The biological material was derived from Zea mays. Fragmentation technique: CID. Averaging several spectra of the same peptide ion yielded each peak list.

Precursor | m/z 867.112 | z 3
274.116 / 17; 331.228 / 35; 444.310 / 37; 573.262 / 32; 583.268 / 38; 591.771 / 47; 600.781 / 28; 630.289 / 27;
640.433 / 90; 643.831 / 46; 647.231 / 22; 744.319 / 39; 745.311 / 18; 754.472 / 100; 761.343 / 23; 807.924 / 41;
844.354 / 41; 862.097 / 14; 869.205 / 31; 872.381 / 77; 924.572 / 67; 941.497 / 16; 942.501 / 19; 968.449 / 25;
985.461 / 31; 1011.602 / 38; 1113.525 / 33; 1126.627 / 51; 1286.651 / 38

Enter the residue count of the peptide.
Residues: 24.

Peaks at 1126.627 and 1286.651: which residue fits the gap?
The peaks are 160.024 apart, matching cysteine (C) with carbamidomethylation with residue mass 160.031.

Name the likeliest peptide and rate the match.
LC[Carbamidomethyl]VAEGNQLQSLC[Carbamidomethyl]DSGLNPVLALK (confident)

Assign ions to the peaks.
274.116 is b2 | 331.228 is y3 | 444.310 is y4 | 573.262 is b5 | 630.289 is b6 | 640.433 is y6 | 643.831 is y12^2+ | 744.319 is b7 | 745.311 is b7 isotope | 754.472 is y7 | 807.924 is y15^2+ | 872.381 is b8 | 924.572 is y9 | 968.449 is b9-NH3 | 985.461 is b9 | 1011.602 is y10 | 1113.525 is b10 | 1126.627 is y11 | 1286.651 is y12

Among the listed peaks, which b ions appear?
b2, b5, b6, b7, b8, b9 and b10.

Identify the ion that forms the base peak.
m/z 754.472 = y7; the last 7 residues (NPVLALK), charge 1+.

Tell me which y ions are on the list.
y3, y4, y6, y7, y9, y10, y11, y12 and y15.